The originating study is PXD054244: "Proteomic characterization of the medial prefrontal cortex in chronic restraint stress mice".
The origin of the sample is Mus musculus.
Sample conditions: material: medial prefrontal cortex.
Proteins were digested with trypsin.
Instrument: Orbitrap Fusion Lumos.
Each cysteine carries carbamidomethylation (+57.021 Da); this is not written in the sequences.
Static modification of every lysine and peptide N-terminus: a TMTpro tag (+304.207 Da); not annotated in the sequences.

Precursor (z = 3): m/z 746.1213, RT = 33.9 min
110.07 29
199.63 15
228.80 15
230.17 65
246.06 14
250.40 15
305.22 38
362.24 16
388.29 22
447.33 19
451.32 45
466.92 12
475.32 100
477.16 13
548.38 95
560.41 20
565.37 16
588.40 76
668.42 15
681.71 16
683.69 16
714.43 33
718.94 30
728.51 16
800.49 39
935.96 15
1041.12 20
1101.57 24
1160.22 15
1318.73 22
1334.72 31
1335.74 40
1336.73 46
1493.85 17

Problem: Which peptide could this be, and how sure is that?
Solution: GLIPDTPEEKPK (0.99)

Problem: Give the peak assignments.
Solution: 475.32 (b2), 548.38 (y2), 451.32 (y1), 800.49 (b5), 305.22 (tag ion), 718.94 (y7²⁺), 560.41 (a3), 447.33 (a2), 362.24 (b1)

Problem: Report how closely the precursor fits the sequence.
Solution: m/z (calc) = 746.1171; error = +5.6 ppm.

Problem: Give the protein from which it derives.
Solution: Serine racemase (Srr, Q9QZX7), residues 66 to 77.

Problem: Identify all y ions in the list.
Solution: y1, y2 and y7.

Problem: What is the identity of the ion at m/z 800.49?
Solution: The peak at m/z 800.49 comes from b5, that is, the first 5 residues (GLIPD), charge 1+.